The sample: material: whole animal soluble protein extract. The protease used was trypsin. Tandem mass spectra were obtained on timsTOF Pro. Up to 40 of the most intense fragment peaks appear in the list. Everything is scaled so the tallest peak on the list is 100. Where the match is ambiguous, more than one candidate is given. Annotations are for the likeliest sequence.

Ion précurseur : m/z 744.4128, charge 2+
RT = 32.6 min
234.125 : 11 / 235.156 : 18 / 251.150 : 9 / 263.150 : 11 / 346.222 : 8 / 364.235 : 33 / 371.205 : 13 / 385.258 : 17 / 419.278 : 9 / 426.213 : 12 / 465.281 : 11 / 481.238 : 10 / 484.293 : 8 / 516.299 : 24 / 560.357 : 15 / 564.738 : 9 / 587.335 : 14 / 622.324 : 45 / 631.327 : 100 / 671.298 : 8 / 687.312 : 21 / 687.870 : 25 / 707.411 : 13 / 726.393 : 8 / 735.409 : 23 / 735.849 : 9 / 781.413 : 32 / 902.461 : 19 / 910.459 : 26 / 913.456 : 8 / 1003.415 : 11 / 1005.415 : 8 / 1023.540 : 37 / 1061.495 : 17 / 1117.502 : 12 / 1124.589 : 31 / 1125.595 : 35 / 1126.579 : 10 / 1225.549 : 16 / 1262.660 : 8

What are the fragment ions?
{"y3": 385.258, "y4": 516.299, "y5": 587.335, "y7": 781.413, "y8": 910.459, "y9": 1023.540, "y10": 1124.589, "y11^2": 631.327, "y12^2": 687.870, "b3": 364.235, "b4": 465.281, "b6": 707.411, "y11-H2O^2": 622.324, "b3-H2O": 346.222, "b5-H2O": 560.357, "p-H2O^2": 735.409, "internal-LH": 251.150, "internal-HTIE": 481.238, "y10 isotope": 1125.595}

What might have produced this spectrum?
LLHTIEGHAMPIR, probability 99%

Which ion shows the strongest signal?
Peak at m/z 631.327, assigned y11^2: the last 11 residues (HTIEGHAMPIR), charge 2+.